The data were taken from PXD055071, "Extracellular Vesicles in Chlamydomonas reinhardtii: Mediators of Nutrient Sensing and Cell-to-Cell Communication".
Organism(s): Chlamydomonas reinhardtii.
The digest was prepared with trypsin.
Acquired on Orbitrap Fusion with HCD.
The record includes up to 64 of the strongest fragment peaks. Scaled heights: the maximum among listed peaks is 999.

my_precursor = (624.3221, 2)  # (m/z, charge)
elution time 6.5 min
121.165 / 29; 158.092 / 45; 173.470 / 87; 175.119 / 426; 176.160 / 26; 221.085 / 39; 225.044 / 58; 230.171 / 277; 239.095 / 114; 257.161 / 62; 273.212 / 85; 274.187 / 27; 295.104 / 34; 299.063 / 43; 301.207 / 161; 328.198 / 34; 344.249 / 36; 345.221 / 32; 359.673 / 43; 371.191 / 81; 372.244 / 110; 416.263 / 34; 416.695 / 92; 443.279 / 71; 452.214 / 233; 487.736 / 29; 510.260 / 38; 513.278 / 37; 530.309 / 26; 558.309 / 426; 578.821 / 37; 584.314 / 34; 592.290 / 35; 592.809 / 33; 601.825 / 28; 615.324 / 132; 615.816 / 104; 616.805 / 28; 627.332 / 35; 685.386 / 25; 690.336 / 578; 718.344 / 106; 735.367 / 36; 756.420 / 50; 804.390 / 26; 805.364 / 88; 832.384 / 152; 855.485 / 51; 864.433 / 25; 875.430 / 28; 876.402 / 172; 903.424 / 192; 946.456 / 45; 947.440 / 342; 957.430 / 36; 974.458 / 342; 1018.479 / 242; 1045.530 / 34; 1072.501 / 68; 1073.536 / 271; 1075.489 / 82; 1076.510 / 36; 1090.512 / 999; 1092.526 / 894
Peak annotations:
m/z 175.119: y1
m/z 274.187: y2
m/z 345.221: y3
m/z 416.263: y4
m/z 530.309: y5
m/z 690.336: y6
m/z 805.364: y7
m/z 876.402: y8
m/z 947.440: y9
m/z 301.207: b1
m/z 372.244: b2
m/z 443.279: b3
m/z 558.309: b4
m/z 718.344: b5
m/z 832.384: b6
m/z 903.424: b7
m/z 974.458: b8
m/z 1073.536: b9
m/z 158.092: y1-NH3
m/z 257.161: y2-NH3
m/z 328.198: y3-NH3
m/z 513.278: y5-NH3
m/z 957.430: b8-NH3
m/z 273.212: a1
m/z 344.249: a2
m/z 804.390: a6
m/z 875.430: a7
m/z 1045.530: a9
m/z 615.324: p-H2O++
m/z 615.816: p-NH3++
m/z 230.171: intact tag
First choice: (+229.16)-AAADC(+57.02)NAAVR [99%]
Mass error: +0.4 ppm
Explained intensity: 55%
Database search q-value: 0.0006
Observed mass: 1246.630 Da
Specificity: one end was not made by the enzyme